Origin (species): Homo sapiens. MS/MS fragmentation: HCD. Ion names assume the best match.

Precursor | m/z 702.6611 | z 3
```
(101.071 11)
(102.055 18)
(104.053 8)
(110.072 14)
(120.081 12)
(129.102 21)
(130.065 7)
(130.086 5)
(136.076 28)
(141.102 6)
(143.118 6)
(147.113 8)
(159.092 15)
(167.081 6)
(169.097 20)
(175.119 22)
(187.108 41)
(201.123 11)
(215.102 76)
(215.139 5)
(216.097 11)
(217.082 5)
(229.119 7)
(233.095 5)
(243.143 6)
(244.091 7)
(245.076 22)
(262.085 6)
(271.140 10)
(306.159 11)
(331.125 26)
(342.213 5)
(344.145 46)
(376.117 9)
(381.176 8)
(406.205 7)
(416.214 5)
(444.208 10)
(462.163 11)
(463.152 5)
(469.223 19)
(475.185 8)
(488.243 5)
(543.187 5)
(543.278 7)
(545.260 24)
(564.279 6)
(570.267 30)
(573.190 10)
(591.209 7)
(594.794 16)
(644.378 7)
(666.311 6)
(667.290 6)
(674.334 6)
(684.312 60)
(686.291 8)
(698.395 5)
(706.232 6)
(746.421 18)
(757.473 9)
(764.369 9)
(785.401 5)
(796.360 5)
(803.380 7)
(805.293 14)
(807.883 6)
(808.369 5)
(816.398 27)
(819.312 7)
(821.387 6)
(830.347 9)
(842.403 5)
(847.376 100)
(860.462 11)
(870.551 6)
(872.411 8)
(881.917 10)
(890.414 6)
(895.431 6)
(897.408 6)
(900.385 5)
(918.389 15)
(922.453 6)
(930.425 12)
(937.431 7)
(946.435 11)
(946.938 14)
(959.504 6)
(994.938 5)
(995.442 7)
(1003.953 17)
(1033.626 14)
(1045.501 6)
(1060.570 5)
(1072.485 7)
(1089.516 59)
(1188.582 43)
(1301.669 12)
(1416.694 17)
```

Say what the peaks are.
215.102: b2+; 684.312: y5+; 1089.516: y8+; 344.145: b3+; 1188.582: y9+; 187.108: a2+; 136.076: Y immonium; 816.398: y13++; 331.125: internal SQD; 545.260: y8++; 245.076: internal DE; 102.055: E immonium; 1416.694: y11+; 1003.953: y16++; 594.794: y9++; 918.389: b8+; 946.938: y15++ iso1; 1301.669: y10+; 101.071: Q immonium; 216.097: internal SQ; 946.435: y15++; 462.163: internal MSQD; 201.123: internal DI-CO; 881.917: y14++; 444.208: internal SQDI; 764.369: y12-NH3++; 376.117: internal DEM; 104.053: M immonium; 475.185: b4+; 229.119: internal DI; 937.431: y15-H2O++; 995.442: y16-NH3++; 406.205: internal KYN; 244.091: internal QD; 1072.485: y8-NH3+; 667.290: y5-NH3+; 564.279: b10-H2O++; 807.883: y13-NH3++; 463.152: internal DEMS; 994.938: y16-H2O++; 900.385: b8-H2O+; 217.082: internal DE-CO

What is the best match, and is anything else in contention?
VDEMSQDIVKYNTYMRN
Estimated confidence: probable, 85%
Other contenders: VDEMSQDIVKNYTYMRN (outside chance, 15%)
The peaks leave doubt about the order of one residue pair.

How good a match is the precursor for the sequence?
The error is +2.7 ppm relative to the theoretical m/z of 702.6592.

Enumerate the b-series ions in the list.
b2, b3, b4 and b8.

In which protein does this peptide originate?
Eukaryotic translation initiation factor 3 subunit H (EIF3H, O15372), residues 250 to 266.